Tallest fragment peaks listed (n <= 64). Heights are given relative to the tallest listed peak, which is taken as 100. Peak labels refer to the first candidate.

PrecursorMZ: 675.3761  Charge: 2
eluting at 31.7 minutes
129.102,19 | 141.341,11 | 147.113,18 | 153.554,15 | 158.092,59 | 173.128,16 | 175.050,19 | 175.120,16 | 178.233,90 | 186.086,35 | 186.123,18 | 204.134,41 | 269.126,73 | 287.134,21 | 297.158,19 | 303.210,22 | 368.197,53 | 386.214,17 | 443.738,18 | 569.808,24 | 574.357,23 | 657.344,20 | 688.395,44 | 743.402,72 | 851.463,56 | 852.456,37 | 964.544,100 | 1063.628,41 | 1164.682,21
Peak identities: 147.113 -> y1 | 204.134 -> y2 | 574.357 -> y6 | 688.395 -> y7 | 851.463 -> y8 | 964.544 -> y9 | 1063.628 -> y10 | 1164.682 -> y11 | 186.086 -> b2 | 287.134 -> b3 | 129.102 -> y1-H2O | 186.123 -> y2-H2O | 269.126 -> b3-H2O | 368.197 -> b4-H2O | 158.092 -> a2
Proposed peptide: NATVLYNGTLVGK
Confidence: near certain
Calculated monoisotopic mass: 1348.7351 Da
Matched intensity: 61%
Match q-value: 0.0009
Source protein: Uncharacterized protein (I4F81_010213, A0ACC3CD10)
Measured neutral mass: 1348.738 Da
Peptide ends: one end was not made by the enzyme

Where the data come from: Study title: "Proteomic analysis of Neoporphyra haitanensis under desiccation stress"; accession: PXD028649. The biological source of the sample is Pyropia haitanensis. Freeze-dried thalli lysed in SDT buffer, acetone-precipitated, trypsin-digested, desalted; peptides fractionated and analysed by nano-LC (Easy-nLC 1200, PepMap C18) MS/MS on an Orbitrap Fusion Lumos; label-free quantification. The sample: material: thalli; treatment: hydrated (control). Digestion of the proteins employed trypsin. Instrument and fragmentation method: Orbitrap Fusion Lumos, HCD.